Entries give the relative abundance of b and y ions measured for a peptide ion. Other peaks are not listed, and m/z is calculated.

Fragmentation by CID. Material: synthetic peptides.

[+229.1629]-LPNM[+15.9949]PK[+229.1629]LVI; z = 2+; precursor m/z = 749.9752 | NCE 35
231.17 20 y2+
343.25 839 b1+
344.25 90 y3+
473.30 10 y6++
530.33 10 y7++
554.35 50 b3+
578.35 120 b6++
578.85 380 y8++
634.89 280 b7++
684.43 779 b8++
701.39 120 b4+
798.44 260 b5+
945.60 40 y6+
1059.64 20 y7+
1155.70 50 b6+
1156.70 999 y8+

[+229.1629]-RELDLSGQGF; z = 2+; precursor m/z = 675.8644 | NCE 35
223.11 20 y2+
351.17 30 y3+
386.27 130 b1+
408.19 50 y4+
428.76 100 b5++
472.27 110 b6++
495.22 40 y5+
500.78 170 b7++
515.31 90 b2+
564.81 599 b8++
593.32 999 b9++
608.30 270 y6+
628.40 110 b3+
743.42 899 b4+
836.41 30 y8+
856.51 130 b5+
943.54 90 b6+
1000.56 120 b7+
1128.62 80 b8+
1185.64 30 b9+

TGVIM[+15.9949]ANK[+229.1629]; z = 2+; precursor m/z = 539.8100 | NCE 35
159.08 10 b2+
258.14 310 b3+
354.70 110 y4++
371.23 140 b4+
376.28 270 y1+
411.24 849 y5++
460.78 80 y6++
489.29 60 y7++
490.32 729 y2+
518.26 240 b5+
561.36 999 y3+
589.30 160 b6+
703.34 50 b7+
708.39 979 y4+
821.48 120 y5+

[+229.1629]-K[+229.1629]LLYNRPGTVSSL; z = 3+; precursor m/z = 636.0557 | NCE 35
219.13 120 y2+
294.22 399 b1++
350.76 599 b2++
407.30 999 b3++
488.83 360 b4++
545.85 280 b5++
547.29 80 y10++
563.30 919 y6+
587.43 160 b1+
603.83 120 y11++
623.91 959 b6++
660.36 200 y7+
700.51 120 b2+
751.47 559 b9++
801.00 679 b10++
813.60 120 b3+
816.46 80 y8+
844.52 999 b11++
888.03 559 b12++
930.50 240 y9+
1090.70 40 b5+
1093.56 480 y10+
1206.65 200 y11+
1319.73 120 y12+